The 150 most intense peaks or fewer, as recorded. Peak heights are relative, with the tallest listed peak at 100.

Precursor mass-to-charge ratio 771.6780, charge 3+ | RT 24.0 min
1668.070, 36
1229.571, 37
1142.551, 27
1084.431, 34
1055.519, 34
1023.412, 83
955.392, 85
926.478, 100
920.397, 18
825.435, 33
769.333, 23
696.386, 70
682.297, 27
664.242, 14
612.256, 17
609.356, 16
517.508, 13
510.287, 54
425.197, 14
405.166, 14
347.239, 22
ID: LHC[Propionamide]QESGEESSETESVYSLK 70%
Observed mass: 2312.012 Da
Explained peaks: 405.166 b7-NH3^2; 425.197 b3; 510.287 y4; 609.356 y5; 682.297 b5; 696.386 y6; 769.333 b6; 825.435 y7; 926.478 y8; 955.392 b8; 1023.412 y18-NH3^2; 1055.519 y9; 1084.431 b9; 1142.551 y10; 1229.571 y11

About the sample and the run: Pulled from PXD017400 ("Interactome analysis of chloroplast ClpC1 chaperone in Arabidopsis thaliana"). The origin of the sample is Arabidopsis thaliana. Recorded for this sample: material: rosette leaf, StrepTactin affinity eluate. For digestion, trypsin was used. Instrument used: Q Exactive.